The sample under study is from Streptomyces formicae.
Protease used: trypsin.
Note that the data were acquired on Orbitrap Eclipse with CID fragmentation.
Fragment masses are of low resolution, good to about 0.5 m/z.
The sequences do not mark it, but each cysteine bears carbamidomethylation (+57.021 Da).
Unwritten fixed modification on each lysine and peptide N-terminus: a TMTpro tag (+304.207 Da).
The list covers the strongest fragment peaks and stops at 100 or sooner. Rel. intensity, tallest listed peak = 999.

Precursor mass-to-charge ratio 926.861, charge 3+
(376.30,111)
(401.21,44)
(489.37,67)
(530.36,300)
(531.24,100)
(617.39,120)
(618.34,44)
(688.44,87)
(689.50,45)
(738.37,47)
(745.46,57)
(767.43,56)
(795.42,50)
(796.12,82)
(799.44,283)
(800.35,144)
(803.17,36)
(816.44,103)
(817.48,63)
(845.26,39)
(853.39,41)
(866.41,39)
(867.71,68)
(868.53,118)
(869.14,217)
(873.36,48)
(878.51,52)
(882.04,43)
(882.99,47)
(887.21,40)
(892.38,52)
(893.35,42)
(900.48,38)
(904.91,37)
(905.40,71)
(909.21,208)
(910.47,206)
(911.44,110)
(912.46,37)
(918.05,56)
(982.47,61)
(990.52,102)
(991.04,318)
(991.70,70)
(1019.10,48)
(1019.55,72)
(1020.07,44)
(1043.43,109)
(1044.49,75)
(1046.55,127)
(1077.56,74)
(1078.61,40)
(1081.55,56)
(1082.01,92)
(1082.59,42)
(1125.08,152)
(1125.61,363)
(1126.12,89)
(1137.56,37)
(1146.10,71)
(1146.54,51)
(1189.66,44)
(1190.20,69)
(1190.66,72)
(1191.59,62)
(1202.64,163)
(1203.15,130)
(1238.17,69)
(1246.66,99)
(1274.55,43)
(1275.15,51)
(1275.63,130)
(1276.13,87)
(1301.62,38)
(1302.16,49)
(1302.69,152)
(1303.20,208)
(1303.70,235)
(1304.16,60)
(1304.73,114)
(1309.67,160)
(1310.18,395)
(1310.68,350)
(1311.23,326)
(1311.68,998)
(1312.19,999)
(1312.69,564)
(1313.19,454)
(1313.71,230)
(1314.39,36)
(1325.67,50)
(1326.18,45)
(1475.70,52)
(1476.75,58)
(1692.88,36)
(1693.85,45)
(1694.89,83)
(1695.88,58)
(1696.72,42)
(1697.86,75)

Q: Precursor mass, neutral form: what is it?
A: Neutral mass: 2777.561 Da; formula: (m/z − 1.00728) × 3.

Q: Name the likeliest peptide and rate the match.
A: ALQAGAGGFLLKDEGPDELIR 0.99

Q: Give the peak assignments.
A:
b1	376.30
y3	401.21
b2	489.37
y4	530.36
y4 M+1	531.24
b3	617.39
b3 M+1	618.34
b4	688.44
b4 M+1	689.50
y10²⁺	738.37
b5	745.46
y7	799.44
y7 M+1	800.35
b6	816.44
b6 M+1	817.48
b12²⁺	868.53
y8-H2O	910.47
y8-H2O M+1	911.44
b14²⁺	991.04
b15²⁺	1019.10
y9	1043.43
y9 M+1	1044.49
y17²⁺	1046.55
b9	1077.56
b9 M+1	1078.61
y18²⁺	1082.01
b17²⁺	1125.61
b18²⁺	1189.66
b10	1190.66
b10 M+1	1191.59
y20²⁺	1202.64
b19²⁺	1246.66
b20²⁺	1303.20
b11	1303.70
y10	1475.70
y10 M+1	1476.75

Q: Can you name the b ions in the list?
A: b1, b2, b3, b4, b5, b6, b9, b10, b11, b12, b14, b15, b17, b18, b19 and b20.

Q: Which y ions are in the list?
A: y3, y4, y7, y9, y10, y17, y18 and y20.